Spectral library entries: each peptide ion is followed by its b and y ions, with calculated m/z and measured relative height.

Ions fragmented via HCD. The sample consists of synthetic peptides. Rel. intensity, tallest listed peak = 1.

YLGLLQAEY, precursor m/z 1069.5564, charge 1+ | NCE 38
(182.081, 0.06) <y1>,(277.155, 0.57) <b2>,(334.176, 1.00) <b3>,
(382.161, 0.01) <y3>,(447.260, 0.10) <b4>,(510.219, 0.01) <y4>,
(560.344, 0.01) <b5>,(688.403, 0.01) <b6>

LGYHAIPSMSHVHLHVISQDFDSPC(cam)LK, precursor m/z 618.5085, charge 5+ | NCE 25
(147.113, 0.04) <y1>,(171.113, 0.03) <b2>,(259.144, 0.07) <y4^2+>,
(260.197, 0.02) <y2>,(302.660, 0.06) <y5^2+>,(328.182, 0.03) <b6^2+>,
(334.176, 0.01) <b3>,(360.173, 0.01) <y6^2+>,(420.224, 0.04) <b8^2+>,
(420.228, 0.04) <y3>,(433.707, 0.02) <y7^2+>,(471.235, 0.02) <b4>,
(517.280, 0.30) <y4>,(542.272, 0.06) <b5>,(560.952, 0.04) <b15^3+>,
(593.975, 0.08) <b16^3+>,(597.790, 0.02) <b11^2+>,(599.298, 0.03) <y15^3+>,
(604.312, 0.33) <y5>,(631.670, 0.08) <b17^3+>,(647.324, 0.03) <b12^2+>,
(655.356, 0.11) <b6>,(660.681, 0.08) <b18^3+>,(703.367, 0.05) <b19^3+>,
(715.854, 0.02) <b13^2+>,(719.339, 0.49) <y6>,(741.709, 1.00) <b20^3+>,
(772.396, 0.03) <b14^2+>,(790.732, 0.02) <b21^3+>,(829.074, 0.10) <b22^3+>,
(840.925, 0.04) <b15^2+>,(866.408, 0.05) <y7>,(890.459, 0.04) <b16^2+>,
(947.001, 0.05) <b17^2+>,(981.435, 0.01) <y8>

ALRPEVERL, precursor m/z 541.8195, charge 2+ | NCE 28
(132.102, 0.07) <y1>,(185.128, 0.13) <b2>,(288.203, 0.23) <y2>,
(341.230, 0.47) <b3>,(371.708, 0.07) <y6^2+>,(449.759, 0.06) <y7^2+>,
(476.272, 0.46) <b8^2+>,(506.301, 0.02) <y8^2+>,(516.314, 0.20) <y4>,
(567.325, 0.25) <b5>,(666.393, 0.17) <b6>,(742.409, 1.00) <y6>,
(795.436, 0.35) <b7>

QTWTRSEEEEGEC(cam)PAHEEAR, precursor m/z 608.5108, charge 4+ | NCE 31
(175.119, 0.17) <y1>,(230.114, 0.14) <b2>,(246.156, 0.39) <y2>,
(321.154, 0.30) <y5^2+>,(356.672, 0.06) <y6^2+>,(375.199, 0.12) <y3>,
(405.199, 0.78) <y7^2+>,(485.214, 0.70) <y8^2+>,(504.241, 0.41) <y4>,
(509.733, 0.02) <b8^2+>,(549.735, 0.09) <y9^2+>,(578.246, 0.79) <y10^2+>,
(638.934, 0.13) <y16^3+>,(641.300, 0.51) <y5>,(642.767, 0.43) <y11^2+>,
(643.267, 0.24) <b16^3+>,(667.286, 0.14) <b11^2+>,(672.617, 0.34) <y17^3+>,
(707.289, 0.28) <y12^2+>,(712.337, 0.20) <y6>,(729.296, 0.03) <b18^3+>,
(734.643, 0.60) <y18^3+>,(768.326, 0.18) <y19^3+>,(771.810, 0.12) <y13^2+>,
(809.390, 1.00) <y7>,(879.847, 0.04) <y15^2+>,(969.421, 0.16) <y8>,
(1155.485, 0.03) <y10>

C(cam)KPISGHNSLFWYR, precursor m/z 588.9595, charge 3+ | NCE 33
(175.119, 0.22) <y1>,(289.133, 0.29) <b2>,(338.182, 0.09) <y2>,
(390.695, 0.08) <b7^2+>,(447.716, 0.09) <b8^2+>,(491.232, 0.10) <b9^2+>,
(524.262, 0.20) <y3>,(547.774, 0.01) <b10^2+>,(561.778, 0.16) <y8^2+>,
(590.288, 0.07) <y9^2+>,(621.308, 0.03) <b11^2+>,(633.804, 0.36) <y10^2+>,
(643.323, 0.05) <b6>,(671.330, 0.35) <y4>,(690.346, 0.15) <y11^2+>,
(738.873, 1.00) <y12^2+>,(780.382, 0.03) <b7>,(784.414, 0.16) <y5>,
(802.920, 0.01) <y13^2+>,(871.446, 0.30) <y6>,(985.489, 0.40) <y7>,
(1122.548, 0.05) <y8>,(1179.569, 0.07) <y9>,(1266.601, 0.23) <y10>,
(1379.686, 0.02) <y11>